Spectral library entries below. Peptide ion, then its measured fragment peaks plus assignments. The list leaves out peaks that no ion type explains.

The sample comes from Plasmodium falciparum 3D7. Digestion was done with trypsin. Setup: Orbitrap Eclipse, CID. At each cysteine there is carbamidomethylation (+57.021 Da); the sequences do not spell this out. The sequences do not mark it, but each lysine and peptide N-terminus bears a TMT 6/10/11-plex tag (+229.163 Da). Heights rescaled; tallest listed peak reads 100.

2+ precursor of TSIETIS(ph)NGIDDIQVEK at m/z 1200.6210
(376.2757 25) = y1, (418.2502 16) = b2, (505.3189 32) = y2, (531.3346 23) = b3, (604.3872 27) = y3, (660.3774 57) = b4, (732.4465 31) = y4, (743.4157 12) = b5-H2O,
(761.4255 38) = b5, (845.5305 100) = y5, (856.4995 21) = b6-H2O, (874.5098 39) = b6, (943.5328 37) = b7-H3PO4, (960.5579 99) = y6, (1057.5741 21) = b8-H3PO4, (1058.5742 23) = b8-H3PO4 isotope,
(1075.5852 29) = y7, (1076.5879 29) = y7 isotope, (1227.6809 17) = b10-H3PO4, (1228.6830 24) = b10-H3PO4 isotope, (1245.6920 26) = y9, (1246.6943 30) = y9 isotope, (1342.7083 53) = b11-H3PO4, (1343.7109 76) = b11-H3PO4 isotope,
(1359.7344 23) = y10, (1428.7559 38) = y11-H3PO4, (1429.7596 63) = y11-H3PO4 isotope, (1457.7362 48) = b12-H3PO4, (1526.7360 15) = y11, (1541.8390 23) = y12-H3PO4, (1555.7130 11) = b12, (1556.7158 18) = b12 isotope,
(1570.8224 14) = b13-H3PO4, (1642.8872 26) = y13-H3PO4, (1771.9307 11) = y14-H3PO4
Probability: 99%

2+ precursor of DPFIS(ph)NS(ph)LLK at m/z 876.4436
(345.1971 94) = b1, (376.2758 35) = y1, (489.3598 20) = y2, (589.3188 21) = b3, (602.4436 24) = y3, (702.4023 65) = b4, (771.4229 18) = b5-H3PO4, (785.5076 13) = y5-H3PO4,
(885.4665 14) = b6-H3PO4, (952.5080 29) = y6-H3PO4, (1050.4821 22) = y6, (1065.5886 11) = y7-H3PO4, (1165.5483 13) = b8-H3PO4, (1278.6293 26) = b9-H3PO4, (1309.7124 100) = y9-H3PO4, (1376.6117 24) = b9,
(1407.6885 66) = y9
Probability: 99%